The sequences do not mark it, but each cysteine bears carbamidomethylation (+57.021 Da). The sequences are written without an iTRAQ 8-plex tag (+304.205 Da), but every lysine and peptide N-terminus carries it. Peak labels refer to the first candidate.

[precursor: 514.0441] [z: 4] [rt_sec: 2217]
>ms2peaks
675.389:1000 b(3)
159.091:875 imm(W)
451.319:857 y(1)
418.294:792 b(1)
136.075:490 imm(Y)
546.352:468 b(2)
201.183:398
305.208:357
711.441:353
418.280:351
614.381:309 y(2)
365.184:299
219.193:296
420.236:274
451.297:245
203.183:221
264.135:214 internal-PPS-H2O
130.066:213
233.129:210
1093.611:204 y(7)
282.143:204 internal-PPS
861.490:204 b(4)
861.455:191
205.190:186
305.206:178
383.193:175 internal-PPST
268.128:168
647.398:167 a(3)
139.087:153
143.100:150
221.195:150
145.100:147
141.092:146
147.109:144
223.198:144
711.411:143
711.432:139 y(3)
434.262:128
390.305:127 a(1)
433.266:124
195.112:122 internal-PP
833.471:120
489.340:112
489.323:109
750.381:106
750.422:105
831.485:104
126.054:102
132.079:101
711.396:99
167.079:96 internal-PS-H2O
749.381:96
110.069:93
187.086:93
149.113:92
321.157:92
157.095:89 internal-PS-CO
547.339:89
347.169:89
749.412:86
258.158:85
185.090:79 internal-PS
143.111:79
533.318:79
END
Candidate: IQEWVPPSTPYK
Est. probability: 99%
Precursor error: -1.6 ppm; Matched intensity: 48%; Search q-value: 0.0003

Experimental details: Organism: Felis catus. Cats were orally infected with Toxoplasma gondii PRU cysts or given PBS, and six organs were harvested on day 7 post-infection. iTRAQ 8-plex proteomics compared infected and control cats in each organ. Sample conditions: time: 7 days post-infection. The proteins had been digested by trypsin. The data come from TripleTOF 5600.